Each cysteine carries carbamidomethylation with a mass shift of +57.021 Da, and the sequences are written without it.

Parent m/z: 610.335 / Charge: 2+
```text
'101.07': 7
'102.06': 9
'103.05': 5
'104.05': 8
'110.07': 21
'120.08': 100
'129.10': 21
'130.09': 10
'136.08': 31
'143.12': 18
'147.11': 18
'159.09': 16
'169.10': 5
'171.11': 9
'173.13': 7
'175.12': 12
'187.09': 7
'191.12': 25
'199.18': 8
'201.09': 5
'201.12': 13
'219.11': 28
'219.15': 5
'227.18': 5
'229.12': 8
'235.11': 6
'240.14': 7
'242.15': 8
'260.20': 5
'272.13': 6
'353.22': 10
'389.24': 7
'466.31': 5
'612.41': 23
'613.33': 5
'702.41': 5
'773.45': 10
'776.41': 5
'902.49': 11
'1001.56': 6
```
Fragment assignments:
* 102.06 = imm E
* 120.08 = imm F
* 129.10 = y1-H2O
* 130.09 = y1-NH3
* 143.12 = internal-AV-CO
* 147.11 = y1
* 171.11 = internal-AV
* 191.12 = a2
* 199.18 = internal-IL-CO
* 201.09 = internal-EA
* 201.12 = internal-VE-CO
* 219.11 = b2
* 227.18 = internal-IL
* 229.12 = internal-VE
* 272.13 = internal-EAA
* 389.24 = y3
* 702.41 = y6
* 773.45 = y7
* 902.49 = y8
* 1001.56 = y9
Sequence: FAVEAAEILEK (confidence 98%)
Elemental formula: C56H90N12O18
Calculated monoisotopic mass: 1218.6496 Da
Share of listed intensity explained: 62%
Bonds covered: 6 of 10
Protein: Pyruvate dehydrogenase E1 component subunit beta (PDB1, Q5A5V6)
Position in protein: 267-277
Observed mass: 1218.655 Da
Order not shown by the fragments: F1-A2, A6-I8, L9-E10

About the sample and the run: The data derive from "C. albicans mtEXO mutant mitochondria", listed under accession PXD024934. Sampled organism(s): Candida albicans. Sample details: material: isolated mitochondria; extract: FASP trypsin digest. Digestion enzyme: trypsin. Acquired on LTQ Orbitrap Elite with HCD.